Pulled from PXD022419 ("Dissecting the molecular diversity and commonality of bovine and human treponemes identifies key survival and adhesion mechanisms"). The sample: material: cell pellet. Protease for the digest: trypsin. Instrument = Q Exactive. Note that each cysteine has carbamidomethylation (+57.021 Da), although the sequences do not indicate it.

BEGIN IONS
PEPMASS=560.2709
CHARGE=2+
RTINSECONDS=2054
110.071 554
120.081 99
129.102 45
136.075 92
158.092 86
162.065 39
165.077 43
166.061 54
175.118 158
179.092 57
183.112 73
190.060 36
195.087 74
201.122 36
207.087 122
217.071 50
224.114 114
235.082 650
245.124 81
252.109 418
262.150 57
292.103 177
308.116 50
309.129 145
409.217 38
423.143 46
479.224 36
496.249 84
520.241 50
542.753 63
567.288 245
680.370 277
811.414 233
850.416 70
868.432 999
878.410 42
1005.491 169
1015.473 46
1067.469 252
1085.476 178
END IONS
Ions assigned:
y(1) +R 175.12
y(2) +S 262.15
y(3) +F 409.22
y(4) +S 496.25
y(5) +A 567.29
y(6) +I 680.37
y(7) +M 811.41
y(8) +G 868.43
y(9) +H 1005.49
b(2) +NH 252.11
b(3) +G 309.13
y(1)-NH3 158.09
y(2)-NH3 245.12
y(4)-NH3 479.22
y(8)-H2O 850.42
b(2)-NH3 235.08
b(3)-NH3 292.10
b(4)-NH3 423.14
a(2) 224.11
int. HG 195.09
immonium H 110.07
immonium F 120.08
Proposed sequence: NHGMIASFSR, near certain, 99%
Modifications: none; Chemical formula: C47H74N16O14S; Calculated mass: 1118.5291 Da; Precursor mass error: -1.7 ppm; Explained intensity: 78%; Backbone bonds with an ion: 9 of 9; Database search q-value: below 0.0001; Protein: Fructose-bisphosphate aldolase class 1 (fda, A0AA87NQC8); Residues: 254-263; Precursor neutral mass: 1118.527 Da; Residues the ladder does not order: none